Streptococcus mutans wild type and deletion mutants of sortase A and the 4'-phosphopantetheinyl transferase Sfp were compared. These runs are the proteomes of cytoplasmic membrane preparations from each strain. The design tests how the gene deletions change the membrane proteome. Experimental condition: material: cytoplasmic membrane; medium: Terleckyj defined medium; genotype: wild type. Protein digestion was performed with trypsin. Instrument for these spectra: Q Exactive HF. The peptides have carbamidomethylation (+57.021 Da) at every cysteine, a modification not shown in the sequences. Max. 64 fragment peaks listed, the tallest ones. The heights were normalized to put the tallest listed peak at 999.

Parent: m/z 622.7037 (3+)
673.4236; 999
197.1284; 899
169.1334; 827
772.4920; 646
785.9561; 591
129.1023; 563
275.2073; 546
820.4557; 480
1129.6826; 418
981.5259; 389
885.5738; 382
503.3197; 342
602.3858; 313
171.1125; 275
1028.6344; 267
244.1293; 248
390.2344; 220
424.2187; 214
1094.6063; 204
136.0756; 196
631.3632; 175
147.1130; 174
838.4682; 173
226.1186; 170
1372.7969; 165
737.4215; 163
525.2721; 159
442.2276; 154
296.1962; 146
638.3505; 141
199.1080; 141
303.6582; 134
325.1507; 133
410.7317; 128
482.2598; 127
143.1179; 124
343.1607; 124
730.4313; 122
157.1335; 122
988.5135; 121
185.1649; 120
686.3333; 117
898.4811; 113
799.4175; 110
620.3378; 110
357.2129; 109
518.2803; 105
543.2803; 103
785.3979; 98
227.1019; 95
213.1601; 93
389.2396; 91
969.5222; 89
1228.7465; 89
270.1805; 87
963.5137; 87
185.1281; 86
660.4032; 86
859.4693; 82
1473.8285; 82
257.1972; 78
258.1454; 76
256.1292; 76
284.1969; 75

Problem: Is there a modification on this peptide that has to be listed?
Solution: Yes, the peptide has methylation on E10.

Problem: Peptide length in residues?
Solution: 18 residues long.

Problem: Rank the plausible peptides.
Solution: {"VPVPTGSVTE(me)LVAVLDKK": "fairly high"}

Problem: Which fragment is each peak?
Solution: 129.1023 [y1-18], 143.1179 [int. VA-28], 147.1130 [y1], 169.1334 [a2], 171.1125 [int. VA], 185.1649 [int. LV-28], 197.1284 [b2], 199.1080 [int. PT], 213.1601 [int. LV], 244.1293 [int. DK], 256.1292 [int. PTG], 257.1972 [y2-18], 270.1805 [int. VAV], 275.2073 [y2], 284.1969 [int. LVA], 296.1962 [b3], 343.1607 [int. PTGS], 357.2129 [int. LDK], 390.2344 [y3], 442.2276 [int. PTGSV], 503.3197 [y4], 543.2803 [int. PTGSVT], 602.3858 [y5], 620.3378 [b7-18], 638.3505 [b7], 673.4236 [y6], 737.4215 [b8], 772.4920 [y7], 785.9561 [y15(2+)], 820.4557 [b9-18], 838.4682 [b9], 885.5738 [y8], 963.5137 [b10-18], 981.5259 [b10], 1028.6344 [y9], 1094.6063 [b11], 1129.6826 [y10], 1228.7465 [y11], 1372.7969 [y13]

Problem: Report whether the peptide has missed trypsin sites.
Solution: The number of missed sites is 1: after K17.

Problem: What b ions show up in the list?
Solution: b2, b3, b7, b8, b9, b10 and b11.

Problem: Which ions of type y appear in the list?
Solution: y1, y2, y3, y4, y5, y6, y7, y8, y9, y10, y11, y13 and y15.